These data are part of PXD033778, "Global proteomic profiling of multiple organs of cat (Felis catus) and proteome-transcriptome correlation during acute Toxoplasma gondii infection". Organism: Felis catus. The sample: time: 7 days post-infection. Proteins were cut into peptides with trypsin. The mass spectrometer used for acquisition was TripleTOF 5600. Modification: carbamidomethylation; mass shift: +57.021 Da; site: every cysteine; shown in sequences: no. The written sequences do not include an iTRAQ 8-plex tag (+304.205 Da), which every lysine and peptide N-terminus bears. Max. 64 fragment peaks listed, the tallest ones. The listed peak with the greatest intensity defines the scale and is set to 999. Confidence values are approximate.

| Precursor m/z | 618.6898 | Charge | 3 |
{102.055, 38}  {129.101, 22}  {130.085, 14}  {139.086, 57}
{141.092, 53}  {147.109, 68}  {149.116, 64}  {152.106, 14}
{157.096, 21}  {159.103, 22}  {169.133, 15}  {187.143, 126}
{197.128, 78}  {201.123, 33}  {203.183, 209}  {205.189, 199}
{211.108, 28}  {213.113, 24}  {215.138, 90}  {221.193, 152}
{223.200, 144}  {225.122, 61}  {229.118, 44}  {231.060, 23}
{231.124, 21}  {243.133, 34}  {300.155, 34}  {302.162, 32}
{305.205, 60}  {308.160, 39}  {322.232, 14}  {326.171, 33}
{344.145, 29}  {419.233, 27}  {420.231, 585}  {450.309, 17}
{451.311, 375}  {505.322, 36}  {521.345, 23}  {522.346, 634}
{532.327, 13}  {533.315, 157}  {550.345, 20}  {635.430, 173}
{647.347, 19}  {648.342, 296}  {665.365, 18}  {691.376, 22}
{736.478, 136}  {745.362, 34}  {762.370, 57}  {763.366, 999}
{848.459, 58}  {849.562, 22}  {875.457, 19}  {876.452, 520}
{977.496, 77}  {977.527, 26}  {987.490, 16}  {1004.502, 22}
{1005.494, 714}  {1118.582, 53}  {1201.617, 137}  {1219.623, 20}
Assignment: DIDDLELTLAK (confident)
Calculated mass: 1853.0607 Da
Precursor mass error: -7.1 ppm
Matched intensity: 74%
Precursor neutral mass: 1853.048 Da
Assignments: 102.055 (immonium E); 187.143 (int LT-CO); 215.138 (int LT); 231.060 (int DD); 420.231 (b1); 451.311 (y1); 505.322 (a2); 522.346 (y2); 533.315 (b2); 635.430 (y3); 648.342 (b3); 736.478 (y4); 745.362 (b4-H2O); 763.366 (b4); 848.459 (a5); 849.562 (y5); 876.452 (b5); 977.496 (a6); 987.490 (b6-H2O); 1005.494 (b6); 1118.582 (b7); 1201.617 (b8-H2O); 1219.623 (b8)